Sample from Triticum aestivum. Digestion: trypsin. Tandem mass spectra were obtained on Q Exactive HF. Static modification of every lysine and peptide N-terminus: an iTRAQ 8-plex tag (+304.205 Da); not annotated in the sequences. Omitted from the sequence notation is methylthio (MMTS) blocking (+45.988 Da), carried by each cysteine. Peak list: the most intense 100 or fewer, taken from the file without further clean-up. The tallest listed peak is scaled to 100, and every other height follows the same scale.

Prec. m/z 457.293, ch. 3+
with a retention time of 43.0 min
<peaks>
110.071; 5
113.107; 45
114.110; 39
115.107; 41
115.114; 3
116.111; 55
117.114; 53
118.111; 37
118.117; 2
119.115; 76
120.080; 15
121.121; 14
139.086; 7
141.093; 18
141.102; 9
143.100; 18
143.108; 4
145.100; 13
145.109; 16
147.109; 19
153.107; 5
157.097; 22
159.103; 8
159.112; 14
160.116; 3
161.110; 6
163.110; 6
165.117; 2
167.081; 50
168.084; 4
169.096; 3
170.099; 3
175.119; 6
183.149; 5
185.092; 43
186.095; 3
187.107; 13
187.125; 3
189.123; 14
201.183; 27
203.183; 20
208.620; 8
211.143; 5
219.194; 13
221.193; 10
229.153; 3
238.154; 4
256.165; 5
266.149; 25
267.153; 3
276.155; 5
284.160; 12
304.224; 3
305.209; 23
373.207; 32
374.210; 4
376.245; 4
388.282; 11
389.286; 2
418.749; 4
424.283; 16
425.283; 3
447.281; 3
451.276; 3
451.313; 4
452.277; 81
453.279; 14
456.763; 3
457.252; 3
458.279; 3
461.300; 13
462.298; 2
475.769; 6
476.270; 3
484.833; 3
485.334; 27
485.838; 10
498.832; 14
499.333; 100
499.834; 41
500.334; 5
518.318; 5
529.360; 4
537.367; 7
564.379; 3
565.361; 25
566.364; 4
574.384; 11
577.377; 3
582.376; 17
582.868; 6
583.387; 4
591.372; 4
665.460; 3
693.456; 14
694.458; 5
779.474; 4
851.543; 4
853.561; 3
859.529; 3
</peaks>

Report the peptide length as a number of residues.
Its length is 7 residues.

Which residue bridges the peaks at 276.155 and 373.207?
A gap of 97.052 fits proline (P), residue mass 97.053.

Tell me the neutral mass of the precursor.
1368.857 Da = 3 × (m/z − 1.00728).

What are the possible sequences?
FLKPSVA
Confidence: probable
Competing matches: none found

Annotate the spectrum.
499.333 = b3++; 452.277 = b1; 119.115 = tag reporter; 116.111 = tag reporter; 117.114 = tag reporter; 113.107 = tag reporter; 115.107 = tag reporter; 499.834 = b3++ isotope; 114.110 = tag reporter; 118.111 = tag reporter; 373.207 = y4; 565.361 = b2; 266.149 = internal PSV-H2O; 305.209 = tag ion; 582.376 = b5-H2O++; 424.283 = a1; 189.123 = y2; 453.279 = b1 isotope; 121.121 = tag reporter; 284.160 = internal PSV; 537.367 = a2; 582.868 = b5-NH3++; 500.334 = b3++ 2nd isotope; 276.155 = y3; 591.372 = b5++; 566.364 = b2 isotope; 374.210 = y4 isotope; 451.276 = y6-NH3++; 425.283 = a1 isotope; 115.114 = tag reporter; 267.153 = internal PSV-H2O isotope; 118.117 = tag reporter

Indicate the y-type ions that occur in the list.
y2, y3 and y4.

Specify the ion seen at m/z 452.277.
m/z 452.277 is identified as b1, representing the first residue (F), charge 1+.